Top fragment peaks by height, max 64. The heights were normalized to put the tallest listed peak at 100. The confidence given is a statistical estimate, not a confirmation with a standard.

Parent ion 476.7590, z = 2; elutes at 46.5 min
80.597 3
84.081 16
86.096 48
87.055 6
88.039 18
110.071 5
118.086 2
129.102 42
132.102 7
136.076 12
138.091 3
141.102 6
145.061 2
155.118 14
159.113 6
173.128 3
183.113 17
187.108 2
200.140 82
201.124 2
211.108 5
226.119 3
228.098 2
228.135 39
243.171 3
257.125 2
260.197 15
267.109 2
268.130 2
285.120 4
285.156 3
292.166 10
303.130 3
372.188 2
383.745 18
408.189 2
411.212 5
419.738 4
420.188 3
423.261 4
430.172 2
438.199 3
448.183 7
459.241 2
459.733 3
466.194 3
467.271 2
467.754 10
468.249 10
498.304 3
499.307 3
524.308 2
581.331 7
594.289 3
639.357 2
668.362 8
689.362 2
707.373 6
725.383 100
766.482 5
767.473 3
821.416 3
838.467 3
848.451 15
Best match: NLGSGTYKL
Assignment confidence: high
Molecular formula: C42H69N11O14
Explained intensity: 66%
Cleavages seen: 8 of 8
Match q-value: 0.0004
Protein: Protocadherin Fat 4 (FAT4, Q6V0I7)
Interpreted peaks: immonium K-NH3 at 84.081, immonium L/I at 86.096, a1 at 87.055, y1 at 132.102, immonium Y at 136.076, int GS at 145.061, a2 at 200.140, b2-NH3 at 211.108, b2 at 228.135, y2-NH3 at 243.171, y2 at 260.197, b3-NH3 at 268.130, b3 at 285.156, int YK at 292.166, int GSGT at 303.130, b4 at 372.188, b8^2 at 411.212, y8^2 at 419.738, y3 at 423.261, p-H2O^2 at 467.754, p-NH3^2 at 468.249, y4 at 524.308, y5 at 581.331, y6 at 668.362, y7-H2O at 707.373, y7 at 725.383, b8 at 821.416, y8 at 838.467

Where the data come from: The sample comes from Homo sapiens. Experimental condition: run type: fraction series; strain: SK-N-MC expressing HLA-A*02:01; material: cells; health: Ewing sarcoma; treatment: interferon gamma; dose: 100 IU/mL; time: 24 h; extract: HLA class I peptides (bb7.2 immunoprecipitation); fraction: 7. Take into account that no protease digestion was applied to these peptides. Fragmentation by HCD; spectra measured on Orbitrap Fusion.